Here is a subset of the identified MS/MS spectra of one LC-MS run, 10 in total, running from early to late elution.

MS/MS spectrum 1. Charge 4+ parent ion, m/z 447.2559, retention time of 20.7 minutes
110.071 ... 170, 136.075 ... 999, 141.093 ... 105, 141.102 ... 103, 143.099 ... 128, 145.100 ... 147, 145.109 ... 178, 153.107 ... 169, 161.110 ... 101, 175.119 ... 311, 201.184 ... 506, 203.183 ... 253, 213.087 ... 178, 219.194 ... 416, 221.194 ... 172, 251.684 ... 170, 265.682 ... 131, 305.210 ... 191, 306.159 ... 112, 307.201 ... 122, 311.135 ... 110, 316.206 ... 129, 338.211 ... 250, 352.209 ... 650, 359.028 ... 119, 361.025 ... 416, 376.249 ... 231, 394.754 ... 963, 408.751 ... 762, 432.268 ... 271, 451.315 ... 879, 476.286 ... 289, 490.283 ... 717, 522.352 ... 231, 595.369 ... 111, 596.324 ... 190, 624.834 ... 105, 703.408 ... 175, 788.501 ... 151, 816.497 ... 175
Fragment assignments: y1 = 451.315; y3 = 595.369; b4 = 703.408; b4++ = 352.209; b5 = 816.497; b5++ = 408.751; b6++ = 490.283; b8++ = 596.324; b9++ = 624.834; a5 = 788.501; PD internal = 213.087; imm Y = 136.075; cleaved tag = 305.210
Sequence: (itraq8)-GRGQIYPDGSK(itraq8) (99%)
Neutral mass: 1784.994 Da

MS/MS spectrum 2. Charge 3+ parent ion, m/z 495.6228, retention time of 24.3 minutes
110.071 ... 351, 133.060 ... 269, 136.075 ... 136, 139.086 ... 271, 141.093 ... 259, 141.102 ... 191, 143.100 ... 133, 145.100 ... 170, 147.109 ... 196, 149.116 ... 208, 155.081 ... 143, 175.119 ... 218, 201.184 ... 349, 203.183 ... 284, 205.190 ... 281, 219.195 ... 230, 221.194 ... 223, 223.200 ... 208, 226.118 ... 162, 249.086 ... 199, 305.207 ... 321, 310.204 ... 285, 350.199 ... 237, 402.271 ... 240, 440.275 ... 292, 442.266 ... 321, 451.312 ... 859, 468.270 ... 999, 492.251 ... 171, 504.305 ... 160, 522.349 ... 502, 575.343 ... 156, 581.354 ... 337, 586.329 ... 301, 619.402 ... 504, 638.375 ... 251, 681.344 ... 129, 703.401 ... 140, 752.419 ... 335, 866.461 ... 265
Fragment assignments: y1 = 175.119; y5 = 586.329; b3 = 504.305; b4 = 575.343; b6 = 703.401
Sequence: (itraq8)-GAAAAGPVPQVSR (90%)
Neutral mass: 1483.847 Da

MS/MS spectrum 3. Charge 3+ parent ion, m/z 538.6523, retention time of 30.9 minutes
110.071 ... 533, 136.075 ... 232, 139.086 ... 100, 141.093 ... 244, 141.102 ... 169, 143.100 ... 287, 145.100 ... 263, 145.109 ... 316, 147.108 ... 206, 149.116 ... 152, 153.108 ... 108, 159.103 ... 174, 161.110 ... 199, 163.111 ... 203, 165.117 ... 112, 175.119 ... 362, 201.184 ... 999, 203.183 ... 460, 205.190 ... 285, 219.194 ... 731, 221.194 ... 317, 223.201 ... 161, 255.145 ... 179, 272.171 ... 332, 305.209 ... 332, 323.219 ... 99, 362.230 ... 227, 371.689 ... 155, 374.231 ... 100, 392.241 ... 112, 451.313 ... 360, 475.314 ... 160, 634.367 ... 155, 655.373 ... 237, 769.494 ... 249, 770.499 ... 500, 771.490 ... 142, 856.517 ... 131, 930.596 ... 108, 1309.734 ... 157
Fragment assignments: y1 = 175.119; y2 = 272.171; b1 = 392.241; b3 = 634.367; y2-NH3 = 255.145
Sequence: (itraq8)-SLEFEK(itraq8)PR (90%)
Neutral mass: 1612.935 Da

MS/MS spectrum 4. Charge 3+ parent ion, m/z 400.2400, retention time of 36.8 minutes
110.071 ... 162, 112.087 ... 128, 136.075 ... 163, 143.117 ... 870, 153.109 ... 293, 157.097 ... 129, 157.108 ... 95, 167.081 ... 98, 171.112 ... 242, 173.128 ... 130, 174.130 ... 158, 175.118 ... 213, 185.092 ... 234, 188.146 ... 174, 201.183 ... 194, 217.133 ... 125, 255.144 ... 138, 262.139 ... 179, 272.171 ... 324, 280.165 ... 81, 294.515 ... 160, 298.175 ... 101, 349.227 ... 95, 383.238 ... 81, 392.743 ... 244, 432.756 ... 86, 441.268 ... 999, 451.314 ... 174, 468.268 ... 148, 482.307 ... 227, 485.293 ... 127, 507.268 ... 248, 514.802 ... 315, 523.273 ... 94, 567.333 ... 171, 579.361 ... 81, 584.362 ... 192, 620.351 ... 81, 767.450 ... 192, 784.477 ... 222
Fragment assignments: y1 = 175.118; y2 = 272.171; y4 = 482.307; y5 = 579.361; b2 = 507.268; b3 = 620.351; y1-H2O = 157.108; y2-NH3 = 255.144; imm R-NH3 = 112.087
Sequence: (itraq8)-SDLPPLPR (99%)
Neutral mass: 1197.698 Da

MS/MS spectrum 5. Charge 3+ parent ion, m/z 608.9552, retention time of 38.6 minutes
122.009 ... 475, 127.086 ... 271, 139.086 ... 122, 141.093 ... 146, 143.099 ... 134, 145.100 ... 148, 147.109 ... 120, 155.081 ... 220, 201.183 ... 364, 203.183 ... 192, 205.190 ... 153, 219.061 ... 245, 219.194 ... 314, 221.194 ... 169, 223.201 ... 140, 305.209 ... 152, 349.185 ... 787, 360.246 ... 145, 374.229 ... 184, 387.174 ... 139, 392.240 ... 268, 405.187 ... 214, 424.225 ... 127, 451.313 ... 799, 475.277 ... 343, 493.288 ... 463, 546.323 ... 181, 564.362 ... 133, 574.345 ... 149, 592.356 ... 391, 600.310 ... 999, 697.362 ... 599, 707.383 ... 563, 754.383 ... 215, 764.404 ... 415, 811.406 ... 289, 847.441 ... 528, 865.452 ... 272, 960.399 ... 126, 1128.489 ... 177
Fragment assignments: y1 = 451.313; y2 = 600.310; y3 = 697.362; y3++ = 349.185; y4 = 754.383; y5 = 811.406; y6 = 960.399; b1 = 392.240; b2 = 493.288; b3 = 592.356; b4 = 707.383; b5 = 764.404; b6 = 865.452; b9 = 1128.489; b2-H2O = 475.277; b3-H2O = 574.345; b6-H2O = 847.441; a3 = 564.362; GP-CO internal = 127.086; GP internal = 155.081; cleaved tag = 305.209
Sequence: (itraq8)-STVDGTC(mmts)GGPC(mmts)K(itraq8) (99%)
Neutral mass: 1823.844 Da

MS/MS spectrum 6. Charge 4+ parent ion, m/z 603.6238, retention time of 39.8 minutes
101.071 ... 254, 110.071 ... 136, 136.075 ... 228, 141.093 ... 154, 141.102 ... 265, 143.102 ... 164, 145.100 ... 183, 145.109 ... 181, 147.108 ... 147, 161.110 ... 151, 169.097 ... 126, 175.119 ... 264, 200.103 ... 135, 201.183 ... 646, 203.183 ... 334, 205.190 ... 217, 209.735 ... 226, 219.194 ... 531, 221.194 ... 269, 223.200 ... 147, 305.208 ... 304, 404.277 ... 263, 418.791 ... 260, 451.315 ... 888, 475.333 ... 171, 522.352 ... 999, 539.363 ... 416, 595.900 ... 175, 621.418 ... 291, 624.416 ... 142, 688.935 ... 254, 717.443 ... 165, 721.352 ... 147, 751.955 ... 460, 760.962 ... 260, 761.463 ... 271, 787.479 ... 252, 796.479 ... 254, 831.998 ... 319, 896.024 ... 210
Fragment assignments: y1 = 451.315; y2 = 522.352; y3 = 621.418; b1 = 404.277; b2++ = 418.791; b3++ = 475.333; b4++ = 539.363; b5++ = 595.900; b6++ = 624.416; b7++ = 688.935; b8++ = 717.443; b9++ = 760.962; b10++ = 796.479; b11++ = 831.998; b12++ = 896.024; b9-H2O++ = 751.955; b10-H2O++ = 787.479; AQ internal = 200.103; imm Q = 101.071; cleaved tag = 305.208; b9++ 13C = 761.463
Sequence: (itraq8)-VK(itraq8)IQLGEGSAAQVAK(itraq8) (99%)
Neutral mass: 2410.466 Da

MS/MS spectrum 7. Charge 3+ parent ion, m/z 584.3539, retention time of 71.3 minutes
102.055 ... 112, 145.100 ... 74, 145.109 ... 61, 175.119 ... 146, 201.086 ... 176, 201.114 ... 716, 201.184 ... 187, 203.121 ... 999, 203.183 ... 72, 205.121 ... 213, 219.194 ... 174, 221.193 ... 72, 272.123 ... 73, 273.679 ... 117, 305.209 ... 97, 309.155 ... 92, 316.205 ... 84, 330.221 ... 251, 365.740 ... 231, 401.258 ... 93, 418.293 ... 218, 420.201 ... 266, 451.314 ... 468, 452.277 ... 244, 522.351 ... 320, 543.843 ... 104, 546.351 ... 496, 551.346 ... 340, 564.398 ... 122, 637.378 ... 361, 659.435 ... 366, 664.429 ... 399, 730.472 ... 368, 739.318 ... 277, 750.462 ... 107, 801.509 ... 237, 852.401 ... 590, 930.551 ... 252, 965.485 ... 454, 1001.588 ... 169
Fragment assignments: y1 = 451.314; y2 = 522.351; y3 = 637.378; y4 = 750.462; b1 = 418.293; b2 = 546.351; b3 = 659.435; b4 = 730.472; b5 = 801.509; b6 = 930.551; b7 = 1001.588; AAE internal = 272.123; imm E = 102.055; cleaved tag = 305.209
Sequence: (itraq8)-LQLAAEALDAK(itraq8) (99%)
Neutral mass: 1750.040 Da

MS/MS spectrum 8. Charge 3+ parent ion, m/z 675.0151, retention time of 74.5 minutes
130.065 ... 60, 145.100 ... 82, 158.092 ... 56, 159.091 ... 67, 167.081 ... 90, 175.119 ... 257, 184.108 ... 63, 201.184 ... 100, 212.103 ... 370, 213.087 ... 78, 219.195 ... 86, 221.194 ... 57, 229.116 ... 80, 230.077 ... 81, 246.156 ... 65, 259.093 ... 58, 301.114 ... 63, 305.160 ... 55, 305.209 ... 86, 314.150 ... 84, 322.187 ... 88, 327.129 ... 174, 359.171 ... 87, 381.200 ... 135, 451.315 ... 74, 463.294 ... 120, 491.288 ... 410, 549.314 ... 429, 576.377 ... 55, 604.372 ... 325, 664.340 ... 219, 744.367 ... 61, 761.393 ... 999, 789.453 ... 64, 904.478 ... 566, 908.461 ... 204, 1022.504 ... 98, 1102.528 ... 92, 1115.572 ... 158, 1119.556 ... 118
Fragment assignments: y1 = 175.119; y2 = 322.187; y4 = 549.314; y5 = 664.340; y6 = 761.393; y6++ = 381.200; y7 = 908.461; y8 = 1022.504; y9 = 1119.556; b1 = 491.288; b2 = 604.372; b5 = 789.453; b6 = 904.478; b8 = 1115.572; y1-NH3 = 158.092; y2-NH3 = 305.160; y6-NH3 = 744.367; y9-NH3 = 1102.528; a1 = 463.294; a2 = 576.377; PN-CO internal = 184.108; PN internal = 212.103; DP internal = 213.087; DN internal = 230.077; AGGD internal = 301.114; DPN internal = 327.129; PNF internal = 359.171; imm W = 159.091
Sequence: (itraq8)-WLAGGDPNFPDNLFR (99%)
Neutral mass: 2022.023 Da

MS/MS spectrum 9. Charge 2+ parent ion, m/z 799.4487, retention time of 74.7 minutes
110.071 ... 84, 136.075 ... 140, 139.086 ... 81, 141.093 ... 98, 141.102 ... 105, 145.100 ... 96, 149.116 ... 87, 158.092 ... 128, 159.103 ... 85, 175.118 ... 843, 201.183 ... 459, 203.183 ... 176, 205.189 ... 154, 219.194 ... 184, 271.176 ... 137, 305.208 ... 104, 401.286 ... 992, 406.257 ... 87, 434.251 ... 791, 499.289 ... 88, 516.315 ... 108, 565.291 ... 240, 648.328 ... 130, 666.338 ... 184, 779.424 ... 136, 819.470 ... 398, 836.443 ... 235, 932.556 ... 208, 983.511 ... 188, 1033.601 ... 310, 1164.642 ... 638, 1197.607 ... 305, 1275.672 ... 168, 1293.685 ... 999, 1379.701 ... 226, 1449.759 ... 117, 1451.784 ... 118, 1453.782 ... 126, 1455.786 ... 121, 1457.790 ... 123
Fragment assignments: y1 = 175.118; y3 = 401.286; y4 = 516.315; y7 = 819.470; y8 = 932.556; y9 = 1033.601; y10 = 1164.642; b1 = 434.251; b2 = 565.291; b3 = 666.338; b4 = 779.424; b5 = 836.443; b6 = 983.511; b8 = 1197.607; y1-NH3 = 158.092; y2-NH3 = 271.176; y4-NH3 = 499.289; b3-H2O = 648.328; a1 = 406.257
Sequence: (itraq8)-EMTLGFVDLLR (99%)
Neutral mass: 1596.883 Da

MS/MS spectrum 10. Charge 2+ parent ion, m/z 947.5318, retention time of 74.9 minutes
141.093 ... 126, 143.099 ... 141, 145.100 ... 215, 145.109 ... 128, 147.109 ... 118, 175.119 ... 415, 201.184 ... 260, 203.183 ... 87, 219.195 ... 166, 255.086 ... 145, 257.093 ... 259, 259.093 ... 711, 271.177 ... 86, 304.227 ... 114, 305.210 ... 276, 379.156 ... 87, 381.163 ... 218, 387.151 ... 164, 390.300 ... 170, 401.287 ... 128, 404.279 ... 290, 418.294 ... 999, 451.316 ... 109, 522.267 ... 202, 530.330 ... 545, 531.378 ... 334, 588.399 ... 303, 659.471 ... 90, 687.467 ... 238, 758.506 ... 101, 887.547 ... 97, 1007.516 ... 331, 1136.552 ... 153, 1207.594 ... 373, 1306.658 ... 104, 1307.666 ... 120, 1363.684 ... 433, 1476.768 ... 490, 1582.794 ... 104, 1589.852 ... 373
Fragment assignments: y1 = 175.119; y3 = 401.287; y4 = 530.330; y9 = 1007.516; y10 = 1136.552; y11 = 1207.594; y12 = 1306.658; y13 = 1363.684; y14 = 1476.768; b1 = 418.294; b2 = 531.378; b3 = 588.399; b4 = 687.467; b5 = 758.506; b6 = 887.547; y2-NH3 = 271.177; a1 = 390.300; a4 = 659.471; cleaved tag = 305.210; y12 13C = 1307.666
Sequence: (itraq8)-LLGVAEGASFDEILR (99%)
Neutral mass: 1893.049 Da

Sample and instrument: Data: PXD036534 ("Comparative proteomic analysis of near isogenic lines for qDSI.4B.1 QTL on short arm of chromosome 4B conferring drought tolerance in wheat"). The specimen is from Triticum aestivum. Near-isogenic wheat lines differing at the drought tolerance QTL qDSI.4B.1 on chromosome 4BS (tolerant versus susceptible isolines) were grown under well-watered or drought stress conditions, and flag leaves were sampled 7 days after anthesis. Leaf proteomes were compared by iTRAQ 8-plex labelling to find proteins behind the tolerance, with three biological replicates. The sample: strain: near-isogenic line pair qDSI.4B.1-8; material: flag leaf; time: 7 days after anthesis; fraction: 8. The digestion used trypsin. The instrument used was Q Exactive HF.